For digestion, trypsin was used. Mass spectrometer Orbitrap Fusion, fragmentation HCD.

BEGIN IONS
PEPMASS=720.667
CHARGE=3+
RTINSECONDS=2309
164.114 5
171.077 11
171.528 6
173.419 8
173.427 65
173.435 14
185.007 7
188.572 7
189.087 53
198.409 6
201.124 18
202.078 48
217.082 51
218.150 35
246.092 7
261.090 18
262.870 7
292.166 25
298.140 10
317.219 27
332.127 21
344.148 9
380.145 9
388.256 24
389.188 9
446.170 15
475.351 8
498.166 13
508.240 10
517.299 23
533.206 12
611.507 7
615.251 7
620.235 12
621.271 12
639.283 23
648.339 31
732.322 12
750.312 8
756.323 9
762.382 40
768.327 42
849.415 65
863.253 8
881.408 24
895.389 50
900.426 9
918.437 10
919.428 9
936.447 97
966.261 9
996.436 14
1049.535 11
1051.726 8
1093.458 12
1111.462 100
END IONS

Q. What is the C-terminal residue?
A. The residue is lysine (K).

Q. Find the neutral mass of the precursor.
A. Computed: 2158.979 Da. Method: (m/z − 1.00728) × 3.

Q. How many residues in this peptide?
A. Number of residues: 19.

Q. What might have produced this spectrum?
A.
#1 SEYKMEIDDLSSNMEAVAK [almost certain, 99%]

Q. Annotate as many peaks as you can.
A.
189.087 → a2+
201.124 → y2-NH3+
217.082 → b2+
218.150 → y2+
246.092 → int NM
261.090 → int ME
292.166 → int YK
317.219 → y3+
332.127 → int MEA
344.148 → int IDD
380.145 → b3+
388.256 → y4+
389.188 → int KME
446.170 → int NMEA
508.240 → b4+
517.299 → y5+
621.271 → b5-H2O+
639.283 → b5+
648.339 → y6+
750.312 → b6-H2O+
762.382 → y7+
768.327 → b6+
849.415 → y8+
881.408 → b7+
918.437 → y9-H2O+
919.428 → y9-NH3+
936.447 → y9+
996.436 → b8+
1049.535 → y10+
1093.458 → b9-H2O+
1111.462 → b9+